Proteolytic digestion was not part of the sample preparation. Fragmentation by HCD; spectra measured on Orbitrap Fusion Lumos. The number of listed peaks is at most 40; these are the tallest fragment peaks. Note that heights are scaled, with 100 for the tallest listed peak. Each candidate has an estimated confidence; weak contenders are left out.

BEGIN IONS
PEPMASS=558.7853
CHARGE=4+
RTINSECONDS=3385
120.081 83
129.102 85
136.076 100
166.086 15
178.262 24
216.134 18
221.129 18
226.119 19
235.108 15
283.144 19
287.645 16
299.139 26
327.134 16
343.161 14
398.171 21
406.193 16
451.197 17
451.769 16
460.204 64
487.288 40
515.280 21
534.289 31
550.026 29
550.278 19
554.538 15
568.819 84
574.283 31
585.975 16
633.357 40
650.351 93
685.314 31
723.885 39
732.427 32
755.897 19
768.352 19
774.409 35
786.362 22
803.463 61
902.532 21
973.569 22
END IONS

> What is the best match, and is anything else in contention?
1. SKEDPQTFYYAVAVVKKDSG (prob. 0.99)

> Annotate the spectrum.
120.081 [imm. F]; 136.076 [imm. Y]; 216.134 [b2+]; 226.119 [int. PQ]; 235.108 [int. YA]; 299.139 [int. YY-CO]; 327.134 [int. YY]; 343.161 [b6++]; 398.171 [int. YYA]; 406.193 [y4+]; 451.769 [y9++]; 460.204 [b4+]; 487.288 [y10++]; 534.289 [y5+]; 568.819 [y11++]; 633.357 [y6+]; 650.351 [y12++]; 685.314 [b6+]; 723.885 [y13++]; 732.427 [y7+]; 768.352 [b7-H2O+]; 774.409 [y14++]; 786.362 [b7+]; 803.463 [y8+]; 902.532 [y9+]; 973.569 [y10+]

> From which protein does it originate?
Serotransferrin (TF, P02787), residues 106 to 125.

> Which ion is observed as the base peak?
mz=136.076; ion=imm. Y; description=the immonium ion of tyrosine

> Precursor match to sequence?
Taking 558.7850 as the calculated m/z, the error equals +0.5 ppm.